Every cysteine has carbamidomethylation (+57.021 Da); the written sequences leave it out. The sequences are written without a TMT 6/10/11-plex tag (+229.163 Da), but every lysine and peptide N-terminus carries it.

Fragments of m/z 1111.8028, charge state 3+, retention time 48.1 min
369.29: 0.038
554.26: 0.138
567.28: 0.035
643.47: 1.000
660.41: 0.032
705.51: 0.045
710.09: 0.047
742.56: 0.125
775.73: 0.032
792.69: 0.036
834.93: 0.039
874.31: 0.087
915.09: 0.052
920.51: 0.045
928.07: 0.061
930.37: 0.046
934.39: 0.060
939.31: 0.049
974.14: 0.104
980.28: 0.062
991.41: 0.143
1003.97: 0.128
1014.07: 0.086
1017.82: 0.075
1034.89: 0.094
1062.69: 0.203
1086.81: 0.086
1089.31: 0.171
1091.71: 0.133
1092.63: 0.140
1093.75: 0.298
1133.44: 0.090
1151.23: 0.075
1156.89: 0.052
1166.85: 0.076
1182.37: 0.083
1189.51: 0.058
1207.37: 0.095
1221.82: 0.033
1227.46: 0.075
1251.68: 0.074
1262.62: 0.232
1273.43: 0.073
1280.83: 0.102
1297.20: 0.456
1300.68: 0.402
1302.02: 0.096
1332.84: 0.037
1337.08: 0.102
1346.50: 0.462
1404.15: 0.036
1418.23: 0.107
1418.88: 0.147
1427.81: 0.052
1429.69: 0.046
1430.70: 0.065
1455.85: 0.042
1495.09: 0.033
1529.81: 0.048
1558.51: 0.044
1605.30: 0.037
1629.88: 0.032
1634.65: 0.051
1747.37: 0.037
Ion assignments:
- 643.47: y(7)
- 742.56: y(8)
- 705.51: b(4)
- 920.51: b(6)
- 991.41: b(7)
- 1062.69: b(8)
- 1133.44: b(9)
- 1262.62: b(10)
- 1418.88: b(12)
- 1634.65: b(14)
- 874.31: b(15)²⁺
- 1346.50: b(23)²⁺
- 1337.08: b(23)-H2O²⁺
Rank 1: SDSWSQAAAEGVSELAESDS(ph)DCVPAEAGQA
Assignment confidence: 50%
Alternative assignments: SDSWSQAAAEGVSELAES(ph)DSDCVPAEAGQA (prob. 40%)
Positional isomers that this scan does not fully resolve.
From protein: Zinc fingers and homeoboxes protein 2 (ZHX2, Q9Y6X8)
Protein positions: 808-837
Species: Homo sapiens
Observed mass: 3332.387 Da

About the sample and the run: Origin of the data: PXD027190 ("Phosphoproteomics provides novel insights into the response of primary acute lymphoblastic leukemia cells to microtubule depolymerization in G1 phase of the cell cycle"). The sample under study is from Homo sapiens. Protease for the digest: trypsin. Acquisition instrument: Orbitrap Fusion Lumos. Expect fragment mass errors of up to 0.5 m/z.